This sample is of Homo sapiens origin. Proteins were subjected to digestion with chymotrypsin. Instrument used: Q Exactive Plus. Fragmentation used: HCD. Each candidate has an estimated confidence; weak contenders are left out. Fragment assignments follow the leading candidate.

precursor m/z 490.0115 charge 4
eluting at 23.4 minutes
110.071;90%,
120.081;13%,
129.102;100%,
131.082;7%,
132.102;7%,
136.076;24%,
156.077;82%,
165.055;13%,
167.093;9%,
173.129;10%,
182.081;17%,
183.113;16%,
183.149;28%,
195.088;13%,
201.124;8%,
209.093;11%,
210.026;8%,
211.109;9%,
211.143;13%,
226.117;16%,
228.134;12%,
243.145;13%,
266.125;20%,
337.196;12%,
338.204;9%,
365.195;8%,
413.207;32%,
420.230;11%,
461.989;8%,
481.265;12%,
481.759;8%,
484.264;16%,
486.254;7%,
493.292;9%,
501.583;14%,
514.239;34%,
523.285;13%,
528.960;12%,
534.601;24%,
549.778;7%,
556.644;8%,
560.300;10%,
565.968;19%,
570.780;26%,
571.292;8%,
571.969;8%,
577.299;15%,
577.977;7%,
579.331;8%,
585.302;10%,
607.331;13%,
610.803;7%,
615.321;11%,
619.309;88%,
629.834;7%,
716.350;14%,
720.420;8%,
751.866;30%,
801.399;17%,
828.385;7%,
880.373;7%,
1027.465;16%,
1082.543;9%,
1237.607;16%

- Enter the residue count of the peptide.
  The peptide is 17 residues long.

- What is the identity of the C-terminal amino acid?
  Histidine (H)

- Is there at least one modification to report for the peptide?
  Yes. Modification(s): carbamidomethylation on C15.

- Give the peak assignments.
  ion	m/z
Imm-H	110.071
y1	156.077
int(GH-CO)	167.093
int(PL-CO)	183.149
int(GH)	195.088
b2-NH3	211.109
int(PL)	211.143
b2	228.134
int(NK)	243.145
int(AGH)	266.125
int(VAGH)	365.195
y10+++	413.207
y13+++	501.583
y8++	514.239
y14+++	534.601
y9++	570.780
y15+++	577.299
y10-NH3++	610.803
y16+++	615.321
y10++	619.309
y12++	716.350
b7	720.420
y13++	751.866
y14++	801.399
y6	828.385
y8	1027.465
y10	1237.607

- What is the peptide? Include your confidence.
  INKVAGHPLAQNERC[+57.0215]LH (0.99)

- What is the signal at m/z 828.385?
  The peak at m/z 828.385 is assigned to y6, which represents the last 6 residues (NERCLH), charge 1+.

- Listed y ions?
  y1, y6, y8, y9, y10, y12, y13, y14, y15 and y16.

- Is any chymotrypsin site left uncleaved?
  After L9 and L16; 2 in total.

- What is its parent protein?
  Sorting nexin-3 (SNX3, O60493), residues 126 to 142.